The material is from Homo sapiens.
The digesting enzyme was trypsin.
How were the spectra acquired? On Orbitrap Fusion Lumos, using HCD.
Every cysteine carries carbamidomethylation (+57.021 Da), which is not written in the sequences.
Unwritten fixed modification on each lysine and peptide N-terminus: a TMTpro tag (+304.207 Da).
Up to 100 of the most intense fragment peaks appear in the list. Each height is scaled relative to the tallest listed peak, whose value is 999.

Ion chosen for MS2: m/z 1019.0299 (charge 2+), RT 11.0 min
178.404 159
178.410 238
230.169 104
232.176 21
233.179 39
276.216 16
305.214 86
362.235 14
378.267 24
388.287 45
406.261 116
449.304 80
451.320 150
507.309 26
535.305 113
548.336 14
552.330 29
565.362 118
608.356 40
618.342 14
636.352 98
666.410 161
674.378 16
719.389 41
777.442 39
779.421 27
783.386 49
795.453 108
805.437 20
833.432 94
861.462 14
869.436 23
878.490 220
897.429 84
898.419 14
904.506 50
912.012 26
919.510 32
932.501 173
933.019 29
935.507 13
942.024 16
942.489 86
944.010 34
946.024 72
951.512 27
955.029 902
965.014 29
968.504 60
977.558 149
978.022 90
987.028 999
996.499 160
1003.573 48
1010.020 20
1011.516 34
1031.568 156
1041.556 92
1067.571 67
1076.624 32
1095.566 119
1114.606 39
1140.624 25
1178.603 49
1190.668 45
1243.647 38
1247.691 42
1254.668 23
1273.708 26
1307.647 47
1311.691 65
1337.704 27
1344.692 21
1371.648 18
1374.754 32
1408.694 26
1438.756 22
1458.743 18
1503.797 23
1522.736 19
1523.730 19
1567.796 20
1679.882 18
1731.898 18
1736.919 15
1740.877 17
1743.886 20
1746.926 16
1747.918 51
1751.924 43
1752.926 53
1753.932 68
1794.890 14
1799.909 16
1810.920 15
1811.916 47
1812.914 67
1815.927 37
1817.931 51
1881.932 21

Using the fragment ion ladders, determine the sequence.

Precursor (2+) at m/z 1019.0299: neutral mass 2036.045 Da.

y ions read from the C-terminal end; the starting point is water plus a proton (19.018):
y1 451.320: +432.302 = K(+304.21)
y2 565.362: +114.042 = N
y3 666.410: +101.048 = T
y4 795.453: +129.043 = E
y5 942.489: +147.036 = M(+15.99)
y6 1041.556: +99.067 = V
y7 1140.624: +99.068 = V
y8 1254.668: +114.044 = N
Delta (MH+ - last y): 782.38 = a stretch of undetermined residues

The b-ion series, read from the N-terminus, with a start of 1.007 (one proton):
b1 406.261: +405.254 = T with the terminal +304.21
b2 535.305: +129.044 = E
b3 636.352: +101.047 = T
b4 783.386: +147.034 = M(+15.99)
b5 897.429: +114.043 = N
b6 996.499: +99.070 = V
b7 1095.566: +99.067 = V
b9 1371.648: +276.082 = maybe E + M(+15.99); order not shown
(MH+ - H2O) less the final b ion: 647.39 = a stretch of undetermined residues

TETM(ox)NVVM(ox)ETNK, calculated mass 2036.042 Da, is the peptide that was matched.

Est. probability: 0.99
Fragment assignments: 451.320 y1+, 565.362 y2+, 666.410 y3+, 795.453 y4+, 942.489 y5+, 1041.556 y6+, 1140.624 y7+, 1254.668 y8+, 406.261 b1+, 535.305 b2+, 636.352 b3+, 783.386 b4+, 897.429 b5+, 996.499 b6+, 1095.566 b7+, 1371.648 b9+, 548.336 y2-NH3+, 777.442 y4-H2O+, 878.490 y5-CH4SO+, 977.558 y6-CH4SO+, 1076.624 y7-CH4SO+, 1190.668 y8-CH4SO+, 1337.704 y9-CH4SO+, 1438.756 y10-CH4SO+, 1567.796 y11-CH4SO+, 618.342 b3-H2O+, 719.389 b4-CH4SO+, 833.432 b5-CH4SO+, 932.501 b6-CH4SO+, 1031.568 b7-CH4SO+, 1178.603 b8-CH4SO+, 1307.647 b9-CH4SO+, 1408.694 b10-CH4SO+, 1522.736 b11-CH4SO+, 378.267 a1+, 507.309 a2+, 608.356 a3+, 869.436 a5+, 968.504 a6+, 1067.571 a7+, 987.028 parent-CH4SO++, 1010.020 parent-H2O++, 305.214 intact tag, 1523.730 b11-CH4SO+ M+1